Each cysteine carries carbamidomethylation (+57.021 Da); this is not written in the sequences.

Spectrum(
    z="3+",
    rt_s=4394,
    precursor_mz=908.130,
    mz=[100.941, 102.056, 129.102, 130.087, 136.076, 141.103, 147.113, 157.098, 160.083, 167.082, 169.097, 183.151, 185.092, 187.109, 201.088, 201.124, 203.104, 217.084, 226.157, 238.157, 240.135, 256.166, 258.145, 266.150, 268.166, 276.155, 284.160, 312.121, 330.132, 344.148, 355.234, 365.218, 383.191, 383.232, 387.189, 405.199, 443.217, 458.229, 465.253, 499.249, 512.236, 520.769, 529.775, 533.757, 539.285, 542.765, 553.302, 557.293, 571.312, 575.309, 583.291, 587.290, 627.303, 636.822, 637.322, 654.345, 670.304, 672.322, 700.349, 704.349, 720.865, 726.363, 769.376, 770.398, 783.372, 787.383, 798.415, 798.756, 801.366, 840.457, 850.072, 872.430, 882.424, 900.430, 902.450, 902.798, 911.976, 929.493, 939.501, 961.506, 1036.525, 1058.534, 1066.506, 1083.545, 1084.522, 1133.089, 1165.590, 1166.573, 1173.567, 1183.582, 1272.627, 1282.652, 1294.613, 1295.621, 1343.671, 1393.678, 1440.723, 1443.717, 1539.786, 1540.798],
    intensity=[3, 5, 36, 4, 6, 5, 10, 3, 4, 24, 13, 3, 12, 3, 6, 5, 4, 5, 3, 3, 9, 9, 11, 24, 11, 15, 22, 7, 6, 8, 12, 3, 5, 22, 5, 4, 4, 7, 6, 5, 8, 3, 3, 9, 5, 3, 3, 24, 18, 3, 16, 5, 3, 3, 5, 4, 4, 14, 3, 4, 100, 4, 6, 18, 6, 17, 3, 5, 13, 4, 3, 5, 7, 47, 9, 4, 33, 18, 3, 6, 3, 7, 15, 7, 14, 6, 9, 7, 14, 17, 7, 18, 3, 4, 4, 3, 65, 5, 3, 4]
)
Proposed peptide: [Acetyl]-ASEKVDEVPSVVPAVDEPKEAVEEK
Confidence: confident
Elemental formula: C118H192N28O45 | Calculated monoisotopic mass: 2721.3596 Da | Cleavages seen: 21 of 24 | Taxon: Marchantia polymorpha | Neutral mass: 2721.368 Da
Fragment matches:
ion	m/z
E immonium	102.06
y1-H2O	129.10
y1-NH3	130.09
PA-CO internal	141.10
y1	147.11
PS-CO internal	157.10
PS-H2O internal	167.08
PA internal	169.10
PS internal	185.09
SV internal	187.11
b2	201.09
y3^2	203.10
SE internal	217.08
PK internal	226.16
y2-H2O	258.15
VPS-H2O internal	266.15
VPA internal	268.17
y2	276.16
VPS internal	284.16
b3-H2O	312.12
b3	330.13
VDE internal	344.15
PAVD internal	383.19
VPSV internal	383.23
y3-H2O	387.19
y3	405.20
VDEV internal	443.22
b4	458.23
y8^2	465.25
b9^2	499.25
PAVDE internal	512.24
y9-H2O^2	520.77
y9^2	529.78
b10-H2O^2	533.76
b5-H2O	539.29
b10^2	542.77
b5	557.29
y5	575.31
b11-H2O^2	583.29
y10^2	587.29
y11^2	636.82
PKEAVE internal	654.35
b6	672.32
y6	704.35
y13^2	720.87
y14^2	770.40
b7	801.37
b8-H2O	882.42
b8	900.43
prec-NH3^3	902.45
y17^2	911.98
y8	929.49
y18^2	961.51
y9	1058.53
b10-H2O	1066.51
y20^2	1083.55
b10	1084.52
y21^2	1133.09
b11-H2O	1165.59
b11-NH3	1166.57
y10	1173.57
b11	1183.58
y11	1272.63
b12	1282.65
y12	1343.67
y13	1440.72
y14	1539.79
y14+i	1540.80

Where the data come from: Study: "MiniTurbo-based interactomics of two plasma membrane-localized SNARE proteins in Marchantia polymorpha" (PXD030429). Taxon: Marchantia polymorpha. Peptides were produced with trypsin as the protease. Instrument: Q Exactive; fragmentation: HCD.